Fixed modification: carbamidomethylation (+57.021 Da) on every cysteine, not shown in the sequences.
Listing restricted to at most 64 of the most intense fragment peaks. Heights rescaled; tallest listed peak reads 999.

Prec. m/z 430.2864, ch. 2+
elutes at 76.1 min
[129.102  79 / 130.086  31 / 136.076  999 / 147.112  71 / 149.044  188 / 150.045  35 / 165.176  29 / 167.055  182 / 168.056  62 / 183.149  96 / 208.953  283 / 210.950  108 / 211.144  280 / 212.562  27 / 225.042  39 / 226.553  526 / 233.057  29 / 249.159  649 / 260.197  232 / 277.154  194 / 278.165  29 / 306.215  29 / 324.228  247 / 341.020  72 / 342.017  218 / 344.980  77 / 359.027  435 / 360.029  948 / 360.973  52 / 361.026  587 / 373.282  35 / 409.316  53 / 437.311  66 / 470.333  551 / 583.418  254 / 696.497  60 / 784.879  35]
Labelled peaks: y1 (147.112), y2 (260.197), y3 (373.282), y4 (470.333), y5 (583.418), y6 (696.497), b2 (277.154), y1-H2O (129.102), y1-NH3 (130.086), a2 (249.159), int. IIP (324.228), int. IIPL (437.311), imm(Y) (136.076)
Candidate: YIIPLLK
How sure: 99%
PTMs: none
Chemical formula: C44H74N8O9
Calculated mass: 858.5579 Da
Mass error: +0.4 ppm
Matched intensity: 44%
Cleavages seen: 6 of 6
From protein: O-glycosyl hydrolase (Ferpe_0453, H9UAQ0)
Protein positions: 176-182
Species: Fervidobacterium pennivorans
Precursor neutral mass: 858.558 Da
Stretches of unproven order: none

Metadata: Material from Fervidobacterium pennivorans DSM 9078 was analysed. Experimental condition: strain: DSM 9078; genome: CP003260. Protease for the digest: trypsin. Measured on Orbitrap Exploris 480.